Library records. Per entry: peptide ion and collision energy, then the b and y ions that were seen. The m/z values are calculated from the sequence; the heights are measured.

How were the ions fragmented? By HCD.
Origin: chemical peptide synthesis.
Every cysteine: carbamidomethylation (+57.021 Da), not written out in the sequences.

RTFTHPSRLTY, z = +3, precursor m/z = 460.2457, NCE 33
182.081	96	y(1)
258.156	21	b(2)
283.129	24	y(2)
322.169	75	b(5)++
368.703	250	y(6)++
405.224	89	b(3)
414.212	4	b(7)++
492.262	18	b(8)++
506.272	527	b(4)
552.314	32	y(4)
611.814	6	y(10)++
639.346	271	y(5)
643.331	199	b(5)
736.399	999	y(6)
873.458	18	y(7)

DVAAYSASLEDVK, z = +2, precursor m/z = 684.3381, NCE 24
147.113	65	y(1)
215.103	631	b(2)
246.181	69	y(2)
286.140	832	b(3)
357.177	629	b(4)
361.208	77	y(3)
381.206	3	y(7)++
424.722	4	y(8)++
490.251	89	y(4)
506.253	134	y(9)++
520.240	147	b(5)
541.772	10	y(10)++
577.290	83	y(11)++
603.335	70	y(5)
607.272	66	b(6)
626.825	8	y(12)++
678.309	16	b(7)
690.367	283	y(6)
761.404	332	y(7)
765.341	15	b(8)
848.436	947	y(8)
878.425	7	b(9)
1007.468	19	b(10)
1011.499	999	y(9)
1082.536	505	y(10)
1122.495	10	b(11)
1153.573	523	y(11)
1221.563	8	b(12)

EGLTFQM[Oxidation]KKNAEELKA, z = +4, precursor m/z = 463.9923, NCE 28
187.071	31	b(2)
300.155	59	b(3)
344.201	19	y(9)+++
435.899	73	y(11)+++
484.922	696	y(12)+++
518.605	999	y(13)+++
540.281	23	b(9)++
556.299	123	y(14)+++
575.306	110	y(15)+++
589.316	139	y(10)++
589.319	139	y(5)
653.345	108	y(11)++
726.879	32	y(12)++
777.403	39	y(13)++